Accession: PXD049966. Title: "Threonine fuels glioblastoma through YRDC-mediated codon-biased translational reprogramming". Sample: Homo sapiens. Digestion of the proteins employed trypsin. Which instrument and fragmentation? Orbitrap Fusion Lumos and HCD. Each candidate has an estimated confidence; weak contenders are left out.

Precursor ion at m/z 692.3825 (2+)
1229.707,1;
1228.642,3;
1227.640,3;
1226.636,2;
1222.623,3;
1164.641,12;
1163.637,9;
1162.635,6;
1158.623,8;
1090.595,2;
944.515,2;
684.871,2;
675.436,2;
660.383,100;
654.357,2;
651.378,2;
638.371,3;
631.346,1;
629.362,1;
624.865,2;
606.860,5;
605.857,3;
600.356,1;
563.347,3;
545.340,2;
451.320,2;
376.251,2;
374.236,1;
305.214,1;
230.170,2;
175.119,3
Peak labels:
175.119  y1
305.214  tag ion
376.251  b1
545.340  y5
563.347  a3
629.362  y6-NH3
660.383  precursor-CH4SO++
944.515  y9-CH4SO
Peptide: (tmtpro)-ATNM(ox)TVSAIR
How sure: 90%
Theoretical neutral mass: 1382.7512 Da; Error: -0.6 ppm; From protein: Carnitine O-palmitoyltransferase 2, mitochondrial (CPT2, P23786); Protein positions: 152-161; Observed mass: 1382.750 Da; Residues whose order the peaks leave open: T2-T5, V6-I9